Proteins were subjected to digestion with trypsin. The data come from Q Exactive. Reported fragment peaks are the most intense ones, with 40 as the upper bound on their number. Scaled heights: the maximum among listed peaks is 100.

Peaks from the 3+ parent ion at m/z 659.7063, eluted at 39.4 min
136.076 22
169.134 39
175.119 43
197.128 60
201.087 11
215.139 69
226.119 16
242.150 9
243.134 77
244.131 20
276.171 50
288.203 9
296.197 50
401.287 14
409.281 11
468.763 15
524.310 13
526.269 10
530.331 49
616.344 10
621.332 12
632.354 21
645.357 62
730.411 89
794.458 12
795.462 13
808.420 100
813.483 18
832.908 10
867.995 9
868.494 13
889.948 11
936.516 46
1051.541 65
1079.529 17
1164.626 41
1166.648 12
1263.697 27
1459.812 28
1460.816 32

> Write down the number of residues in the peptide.
Number of residues: 16.

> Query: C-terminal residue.
Arginine, R.

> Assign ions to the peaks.
808.420,y6
730.411,y12^2+
243.134,b2
215.139,a2
1051.541,y8
645.357,y5
197.128,PV internal
296.197,PVV internal
276.171,FK internal
530.331,y4
936.516,y7
175.119,y1
1164.626,y9
169.134,PV-CO internal
1460.816,y12 M+1
1459.812,y12
1263.697,y10
136.076,immonium Y
632.354,y10^2+
244.131,DK internal
813.483,b7
468.763,y7^2+
401.287,y3
868.494,y14^2+ M+1
524.310,PVVID internal
794.458,y13^2+
409.281,PVVI internal
526.269,y8^2+
288.203,y2
867.995,y14^2+

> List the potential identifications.
#1 IEFKPVVIDKYDEIIR 0.99

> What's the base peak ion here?
m/z 808.420, ion y6, the last 6 residues (YDEIIR), charge 1+.